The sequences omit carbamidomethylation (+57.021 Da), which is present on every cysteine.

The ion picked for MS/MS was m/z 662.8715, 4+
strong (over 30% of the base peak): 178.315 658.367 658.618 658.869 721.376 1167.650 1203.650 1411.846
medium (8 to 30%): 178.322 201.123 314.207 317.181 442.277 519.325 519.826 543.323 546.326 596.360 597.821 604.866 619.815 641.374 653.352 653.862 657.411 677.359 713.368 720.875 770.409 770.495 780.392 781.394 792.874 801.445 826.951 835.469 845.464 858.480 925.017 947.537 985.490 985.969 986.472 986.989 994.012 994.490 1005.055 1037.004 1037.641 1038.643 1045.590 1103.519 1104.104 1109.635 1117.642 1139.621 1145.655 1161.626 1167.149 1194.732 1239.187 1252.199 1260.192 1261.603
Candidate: EAVDKLQVILVSVDPNRDTPAQLK
Assignment confidence: very high, 99%
Molecular formula: C116H198N32O38
Matched intensity: 54%
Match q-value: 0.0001
Observed mass: 2647.457 Da
Stretches of unproven order: A2-V3, L6-Q7, V8-I9, P15-R17, T19-P20, A21-Q22, L23-K24
Fragment ions: {"y(10)": 1139.62, "y(12)^2+": 677.36, "y(13)^2+": 720.88, "y(14)^2+": 770.41, "y(15)^2+": 826.95, "y(20)^2+": 1117.64, "z(6)": 641.37, "z(11)^2+": 619.82, "z(17)^2+": 925.02, "z(19)^2+": 1045.59, "z(21)^2+": 1167.15, "z(23)^2+": 1252.20, "b(11)^2+": 604.87, "c(3)": 317.18, "c(7)": 801.45, "c(13)": 1411.85, "c(17)^2+": 947.54, "c(18)^2+": 1005.06, "c(20)^2+": 1104.10, "c(22)^2+": 1203.65, "b(10)-18^2+": 546.33, "precursor-18^4+": 658.37, "precursor-17^4+": 658.62, "precursor-17^4+ M+1": 658.87, "y(13)^2+ M+1": 721.38, "z(21)^2+ M+1": 1167.65}

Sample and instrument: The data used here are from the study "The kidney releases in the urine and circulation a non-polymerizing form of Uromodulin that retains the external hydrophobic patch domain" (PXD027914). Experimental condition: organism: Homo sapiens; method: Orbitrap Fusion Lumos, trypsin digest, EThcD. Peptides were produced with trypsin as the protease. Precursor fragmentation: EThcD.